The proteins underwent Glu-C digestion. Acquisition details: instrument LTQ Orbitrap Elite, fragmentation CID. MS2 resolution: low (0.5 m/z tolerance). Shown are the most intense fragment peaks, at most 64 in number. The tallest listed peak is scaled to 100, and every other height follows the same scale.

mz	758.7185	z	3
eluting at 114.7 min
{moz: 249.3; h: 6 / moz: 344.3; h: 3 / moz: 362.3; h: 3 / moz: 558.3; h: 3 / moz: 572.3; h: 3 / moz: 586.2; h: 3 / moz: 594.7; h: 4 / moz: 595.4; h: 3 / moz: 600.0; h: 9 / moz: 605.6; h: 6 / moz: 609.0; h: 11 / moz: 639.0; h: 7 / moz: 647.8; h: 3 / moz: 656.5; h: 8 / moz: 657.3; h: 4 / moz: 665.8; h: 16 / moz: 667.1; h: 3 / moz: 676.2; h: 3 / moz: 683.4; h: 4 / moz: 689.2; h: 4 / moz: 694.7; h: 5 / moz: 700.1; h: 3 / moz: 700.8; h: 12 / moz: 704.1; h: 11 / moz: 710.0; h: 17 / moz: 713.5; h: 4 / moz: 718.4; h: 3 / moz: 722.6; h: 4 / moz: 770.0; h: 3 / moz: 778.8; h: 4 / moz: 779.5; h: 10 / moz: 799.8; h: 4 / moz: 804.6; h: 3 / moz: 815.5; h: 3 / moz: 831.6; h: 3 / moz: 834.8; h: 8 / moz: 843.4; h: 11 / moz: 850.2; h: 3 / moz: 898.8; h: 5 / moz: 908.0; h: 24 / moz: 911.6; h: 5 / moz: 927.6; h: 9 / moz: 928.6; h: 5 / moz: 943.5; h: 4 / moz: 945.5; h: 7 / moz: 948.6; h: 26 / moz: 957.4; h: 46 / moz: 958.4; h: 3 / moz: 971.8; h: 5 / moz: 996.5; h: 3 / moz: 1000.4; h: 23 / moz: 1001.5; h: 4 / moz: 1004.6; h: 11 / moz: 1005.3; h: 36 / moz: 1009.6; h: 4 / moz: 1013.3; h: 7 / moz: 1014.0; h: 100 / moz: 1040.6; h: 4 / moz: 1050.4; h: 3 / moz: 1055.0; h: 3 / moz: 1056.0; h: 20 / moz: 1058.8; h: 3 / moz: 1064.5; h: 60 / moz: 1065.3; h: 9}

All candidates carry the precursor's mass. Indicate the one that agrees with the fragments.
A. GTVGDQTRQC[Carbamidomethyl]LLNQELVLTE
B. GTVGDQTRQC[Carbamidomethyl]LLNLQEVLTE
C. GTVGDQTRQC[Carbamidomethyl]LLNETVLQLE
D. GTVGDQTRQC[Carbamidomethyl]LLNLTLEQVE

Candidate B.

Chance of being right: 99%
Matched peaks: 362.3 = y(3), 558.3 = b(6), 572.3 = y(5)-H2O, 600.0 = b(11)-H2O++, 609.0 = b(11)++, 656.5 = b(12)-H2O++, 665.8 = b(12)++, 718.4 = y(6), 778.8 = b(14)++, 815.5 = b(8), 831.6 = y(7), 843.4 = b(15)++, 927.6 = y(8)-H2O, 928.6 = y(8)-H2O M+1, 943.5 = b(9), 945.5 = y(8), 957.4 = b(17)++, 1000.4 = y(17)-H2O++ or y(17)-NH3++, 1004.6 = b(18)-H2O++, 1040.6 = y(9)-H2O, 1064.5 = b(19)++